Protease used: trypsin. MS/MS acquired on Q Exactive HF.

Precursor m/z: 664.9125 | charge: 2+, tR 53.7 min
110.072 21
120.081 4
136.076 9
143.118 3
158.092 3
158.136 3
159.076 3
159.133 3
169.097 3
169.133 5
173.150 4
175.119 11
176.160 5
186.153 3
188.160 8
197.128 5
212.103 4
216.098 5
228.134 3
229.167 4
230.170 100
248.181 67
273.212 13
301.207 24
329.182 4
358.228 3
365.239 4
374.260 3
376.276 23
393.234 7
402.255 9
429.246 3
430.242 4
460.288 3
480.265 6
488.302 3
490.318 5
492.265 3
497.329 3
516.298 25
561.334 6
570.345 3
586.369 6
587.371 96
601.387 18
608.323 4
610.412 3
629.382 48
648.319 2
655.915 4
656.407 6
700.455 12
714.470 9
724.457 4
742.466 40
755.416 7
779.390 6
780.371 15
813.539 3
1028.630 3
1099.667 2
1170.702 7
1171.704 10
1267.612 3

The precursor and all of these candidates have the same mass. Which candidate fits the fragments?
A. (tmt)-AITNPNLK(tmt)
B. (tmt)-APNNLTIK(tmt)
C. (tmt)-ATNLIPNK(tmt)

C ((tmt)-ATNLIPNK(tmt)). Matched b and y ion counts: 5 for A, 3 for B and 11 for C.

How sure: high
Ions assigned: 212.10 internal PN, 216.10 internal TN, 228.13 internal NL, 230.17 cleaved tag, 273.21 a1, 301.21 b1, 329.18 internal TNL, 374.26 a2, 376.28 y1, 402.26 b2, 488.30 a3, 490.32 y2, 516.30 b3, 570.35 y3-17, 587.37 y3, 601.39 a4, 629.38 b4, 655.92 precursor-18^2, 656.41 precursor-17^2, 700.46 y4, 714.47 a5, 724.46 b5-18, 742.47 b5, 813.54 y5, 1028.63 y7